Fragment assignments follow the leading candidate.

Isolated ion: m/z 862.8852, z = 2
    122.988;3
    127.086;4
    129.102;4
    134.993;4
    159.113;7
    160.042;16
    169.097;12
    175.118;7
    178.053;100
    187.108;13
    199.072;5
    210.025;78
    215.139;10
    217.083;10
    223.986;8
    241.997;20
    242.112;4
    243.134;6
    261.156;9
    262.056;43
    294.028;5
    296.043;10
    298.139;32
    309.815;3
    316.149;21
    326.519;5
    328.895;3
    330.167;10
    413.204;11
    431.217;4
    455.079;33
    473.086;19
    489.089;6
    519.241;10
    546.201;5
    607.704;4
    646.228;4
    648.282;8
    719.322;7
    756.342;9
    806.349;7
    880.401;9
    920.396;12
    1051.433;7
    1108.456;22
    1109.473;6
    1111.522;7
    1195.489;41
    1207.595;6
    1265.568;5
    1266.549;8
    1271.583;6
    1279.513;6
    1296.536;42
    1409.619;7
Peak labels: y12 at 1296.54, y11 at 1195.49, b3-H2O at 298.14, y10 at 1108.46, b3 at 316.15, b2 at 187.11, b2-H2O at 169.10, y8 at 920.40, y4 at 519.24, internal-SEL at 330.17, y2 at 261.16, y5 at 648.28, y6 at 719.32, y7 at 806.35, y9 at 1051.43, a2 at 159.11, y13 at 1409.62, y12-NH3 at 1279.51, y1-H2O at 129.10
Proposed peptide: VSELTSGMNSAEEENK
ID confidence: 99%
PTMs: none; Intensity explained: 36%; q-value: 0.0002; Residues whose order the peaks leave open: V1-S2, N15-K16

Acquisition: The biological source of the sample is Arabidopsis thaliana. Recorded for this sample: material: flowers, immunoprecipitated. The enzyme used for digestion was trypsin. Tandem mass spectra were obtained on Q Exactive.